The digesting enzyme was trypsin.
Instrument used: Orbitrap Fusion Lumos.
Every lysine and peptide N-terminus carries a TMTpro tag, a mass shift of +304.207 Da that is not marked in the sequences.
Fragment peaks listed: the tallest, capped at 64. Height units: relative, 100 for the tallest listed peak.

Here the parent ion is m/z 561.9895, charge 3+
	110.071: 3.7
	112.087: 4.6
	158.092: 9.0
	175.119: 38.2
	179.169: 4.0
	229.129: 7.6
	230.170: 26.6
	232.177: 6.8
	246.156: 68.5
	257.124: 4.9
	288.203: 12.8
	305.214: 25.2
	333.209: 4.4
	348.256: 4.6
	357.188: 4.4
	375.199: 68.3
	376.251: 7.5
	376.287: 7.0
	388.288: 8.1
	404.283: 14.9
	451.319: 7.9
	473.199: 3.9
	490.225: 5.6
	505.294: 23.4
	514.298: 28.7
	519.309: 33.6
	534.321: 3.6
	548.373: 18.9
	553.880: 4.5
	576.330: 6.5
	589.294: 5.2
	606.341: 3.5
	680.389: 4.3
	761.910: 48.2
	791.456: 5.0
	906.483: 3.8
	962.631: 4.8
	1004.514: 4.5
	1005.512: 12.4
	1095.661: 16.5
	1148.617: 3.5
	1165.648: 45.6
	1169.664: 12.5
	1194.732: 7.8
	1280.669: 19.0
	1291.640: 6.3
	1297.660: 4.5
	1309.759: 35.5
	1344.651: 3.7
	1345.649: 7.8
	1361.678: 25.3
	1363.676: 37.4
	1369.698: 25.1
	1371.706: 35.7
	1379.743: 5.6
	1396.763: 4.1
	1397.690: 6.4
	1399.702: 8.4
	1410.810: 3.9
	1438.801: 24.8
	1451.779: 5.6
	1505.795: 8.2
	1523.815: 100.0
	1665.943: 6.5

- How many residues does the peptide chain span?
  Length: 10 residues.

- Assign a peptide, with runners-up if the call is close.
  - VDSGKVDEAR (confidence 0.99)

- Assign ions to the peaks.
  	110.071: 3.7 ?
	112.087: 4.6 immonium R-NH3
	158.092: 9.0 y1-NH3
	175.119: 38.2 y1
	179.169: 4.0 ?
	229.129: 7.6 y2-NH3
	230.170: 26.6 ?
	232.177: 6.8 ?
	246.156: 68.5 y2
	257.124: 4.9 ?
	288.203: 12.8 ?
	305.214: 25.2 cleaved tag
	333.209: 4.4 ?
	348.256: 4.6 ?
	357.188: 4.4 y3-H2O
	375.199: 68.3 y3
	376.251: 7.5 ?
	376.287: 7.0 a1
	388.288: 8.1 ?
	404.283: 14.9 b1
	451.319: 7.9 ?
	473.199: 3.9 y4-NH3
	490.225: 5.6 y4
	505.294: 23.4 ?
	514.298: 28.7 ?
	519.309: 33.6 b2
	534.321: 3.6 ?
	548.373: 18.9 ?
	553.880: 4.5 ?
	576.330: 6.5 ?
	589.294: 5.2 y5
	606.341: 3.5 b3
	680.389: 4.3 ?
	761.910: 48.2 ?
	791.456: 5.0 ?
	906.483: 3.8 ?
	962.631: 4.8 ?
	1004.514: 4.5 ?
	1005.512: 12.4 ?
	1095.661: 16.5 b5
	1148.617: 3.5 y8-NH3
	1165.648: 45.6 y8
	1169.664: 12.5 ?
	1194.732: 7.8 b6
	1280.669: 19.0 y9
	1291.640: 6.3 ?
	1297.660: 4.5 ?
	1309.759: 35.5 b7
	1344.651: 3.7 ?
	1345.649: 7.8 ?
	1361.678: 25.3 ?
	1363.676: 37.4 ?
	1369.698: 25.1 ?
	1371.706: 35.7 ?
	1379.743: 5.6 ?
	1396.763: 4.1 ?
	1397.690: 6.4 ?
	1399.702: 8.4 ?
	1410.810: 3.9 a8
	1438.801: 24.8 b8
	1451.779: 5.6 ?
	1505.795: 8.2 ?
	1523.815: 100.0 ?
	1665.943: 6.5 ?

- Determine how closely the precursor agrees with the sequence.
  We calculate m/z 561.9889, so the error is +1.1 ppm.